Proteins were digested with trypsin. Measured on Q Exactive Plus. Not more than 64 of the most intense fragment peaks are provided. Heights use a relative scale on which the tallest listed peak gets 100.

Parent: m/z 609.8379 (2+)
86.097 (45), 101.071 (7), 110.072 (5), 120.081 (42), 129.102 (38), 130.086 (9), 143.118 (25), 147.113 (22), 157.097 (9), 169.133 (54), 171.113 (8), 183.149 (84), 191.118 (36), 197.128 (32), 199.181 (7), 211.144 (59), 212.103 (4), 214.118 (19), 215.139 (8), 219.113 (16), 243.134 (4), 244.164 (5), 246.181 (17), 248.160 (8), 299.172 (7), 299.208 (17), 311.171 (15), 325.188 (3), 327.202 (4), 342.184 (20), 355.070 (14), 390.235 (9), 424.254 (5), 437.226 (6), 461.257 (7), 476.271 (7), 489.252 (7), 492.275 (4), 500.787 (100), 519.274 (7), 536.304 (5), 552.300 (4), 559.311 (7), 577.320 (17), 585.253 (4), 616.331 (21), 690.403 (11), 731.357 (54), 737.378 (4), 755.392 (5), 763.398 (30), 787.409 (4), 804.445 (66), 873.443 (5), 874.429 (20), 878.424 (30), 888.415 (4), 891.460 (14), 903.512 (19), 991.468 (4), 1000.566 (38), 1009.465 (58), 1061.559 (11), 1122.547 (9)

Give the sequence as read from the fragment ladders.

Precursor neutral mass is 1217.661 Da (m/z 609.8379, charge state 2+).

Reading the y ions from the C-terminus, with water plus a proton (19.018) as the start:
y1 147.113: +128.095 = K
y2 246.181: +99.068 = V
y4 476.271: +230.090 = a gap, perhaps E + T, or M + V
y5 577.320: +101.049 = T
y6 690.403: +113.083 = L/I
y7 804.445: +114.042 = N
y8 903.512: +99.067 = V
y9 1000.566: +97.054 = P
How far from the last y ion to MH+? 218.10 = a gap, perhaps A + F

That gives [218.10]PVNLT[230.090]VK; these steps do not settle the rest. L = Leu or Ile.

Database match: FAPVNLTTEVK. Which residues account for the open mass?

218.10: FA, 218.106 by calculation
230.090: TE, 230.090 by calculation
Peptide mass: 1217.666 Da (calculated).

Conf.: 99%
Marked peaks: L/I immonium 86.10 | F immonium 120.08 | y1-H2O 129.10 | y1-NH3 130.09 | y1 147.11 | a2 191.12 | b2 219.11 | y2 246.18 | int PVN 311.17 | int VNL 327.20 | int PVNL 424.25 | y4 476.27 | y9-NH3²⁺ 492.28 | y9²⁺ 500.79 | y10²⁺ 536.30 | y5-H2O 559.31 | y5 577.32 | y6 690.40 | y7 804.45 | y8 903.51 | y9 1000.57